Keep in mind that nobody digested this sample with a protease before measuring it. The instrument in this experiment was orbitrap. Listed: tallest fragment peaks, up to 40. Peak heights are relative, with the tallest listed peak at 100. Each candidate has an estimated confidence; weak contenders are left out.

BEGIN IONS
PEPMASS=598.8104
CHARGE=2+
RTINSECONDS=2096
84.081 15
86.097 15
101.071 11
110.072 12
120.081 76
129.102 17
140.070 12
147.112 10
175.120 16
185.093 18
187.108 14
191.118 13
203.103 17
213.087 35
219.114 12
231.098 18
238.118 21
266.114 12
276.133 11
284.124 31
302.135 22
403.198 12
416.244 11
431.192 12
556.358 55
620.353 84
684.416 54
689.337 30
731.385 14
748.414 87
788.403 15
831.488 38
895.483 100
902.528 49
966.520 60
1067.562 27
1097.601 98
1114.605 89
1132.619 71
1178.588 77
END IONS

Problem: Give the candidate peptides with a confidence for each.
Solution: ETAFQGM(ox)LRK
Confidence: confident
Also possible: n/a

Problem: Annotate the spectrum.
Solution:
imm(K-NH3)	84.081
imm(L/I)	86.097
imm(Q)	101.071
imm(F)	120.081
y1-H2O	129.102
y1	147.112
internal AF-CO	191.118
a2	203.103
b2-H2O	213.087
internal AF	219.114
b2	231.098
internal FQ	276.133
b3-H2O	284.124
b3	302.135
b4-H2O	431.192
y5-CH4SO	556.358
y5	620.353
y6-CH4SO	684.416
y6-NH3	731.385
y6	748.414
y7-CH4SO	831.488
y7	895.483
y8	966.520
y9	1067.562

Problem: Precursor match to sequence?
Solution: By calculation the m/z is 598.8082, which means an error of +3.6 ppm.

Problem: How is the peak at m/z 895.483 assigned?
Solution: The peak at m/z 895.483 is the ion y7, which here means the last 7 residues (FQGMLRK), charge 1+.

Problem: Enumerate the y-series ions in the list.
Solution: y1, y5, y6, y7, y8 and y9.

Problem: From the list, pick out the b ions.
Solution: b2 and b3.